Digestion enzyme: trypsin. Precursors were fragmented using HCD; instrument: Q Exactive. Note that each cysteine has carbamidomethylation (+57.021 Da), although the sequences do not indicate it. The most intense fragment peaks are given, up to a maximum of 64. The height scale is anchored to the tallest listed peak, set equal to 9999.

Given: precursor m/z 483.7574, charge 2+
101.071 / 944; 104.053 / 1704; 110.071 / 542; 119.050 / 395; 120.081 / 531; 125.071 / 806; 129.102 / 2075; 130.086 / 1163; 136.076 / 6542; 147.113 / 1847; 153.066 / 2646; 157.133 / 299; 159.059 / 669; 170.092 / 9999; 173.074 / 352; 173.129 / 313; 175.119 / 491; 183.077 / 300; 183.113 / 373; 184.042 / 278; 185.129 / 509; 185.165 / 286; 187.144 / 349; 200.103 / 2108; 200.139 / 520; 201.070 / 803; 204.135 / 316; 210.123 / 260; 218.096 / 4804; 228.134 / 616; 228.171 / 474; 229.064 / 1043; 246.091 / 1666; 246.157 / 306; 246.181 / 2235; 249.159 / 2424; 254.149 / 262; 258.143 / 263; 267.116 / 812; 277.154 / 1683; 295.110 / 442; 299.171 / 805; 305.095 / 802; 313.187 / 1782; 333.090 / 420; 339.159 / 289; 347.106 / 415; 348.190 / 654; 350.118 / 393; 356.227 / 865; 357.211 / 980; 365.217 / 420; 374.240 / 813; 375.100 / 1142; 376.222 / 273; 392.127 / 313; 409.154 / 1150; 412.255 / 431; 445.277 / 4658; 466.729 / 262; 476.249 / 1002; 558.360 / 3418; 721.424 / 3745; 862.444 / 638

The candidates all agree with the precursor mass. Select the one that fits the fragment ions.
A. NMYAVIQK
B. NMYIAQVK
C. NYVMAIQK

Which one? B, NMYIAQVK. b and y ions matched in the spectrum: 5 for A, 8 for B and 1 for C.

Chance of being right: 0.99
Peak assignments: Imm-Y 136.076, a(2)+ 218.096, y(4)+ 445.277, y(6)+ 721.424, y(5)+ 558.360, internal YI-CO 249.159, y(2)+ 246.181, internal AQ 200.103, y(1)-H2O+ 129.102, y(1)+ 147.113, internal IAQ 313.187, Imm-M 104.053, internal YI 277.154, b(2)+ 246.091, y(1)-NH3+ 130.086, b(3)+ 409.154, b(2)-NH3+ 229.064, internal YIAQ 476.249, y(3)-NH3+ 357.211, Imm-Q 101.071, y(3)-H2O+ 356.227, y(3)+ 374.240, internal MY-CO 267.116, internal AQV 299.171, internal YIA 348.190, internal QV 228.134, internal QV-CO 200.139, internal IA 185.129, y(2)-H2O+ 228.171, internal MY 295.110, internal IAQV 412.255, b(3)-NH3+ 392.127, internal IA-CO 157.133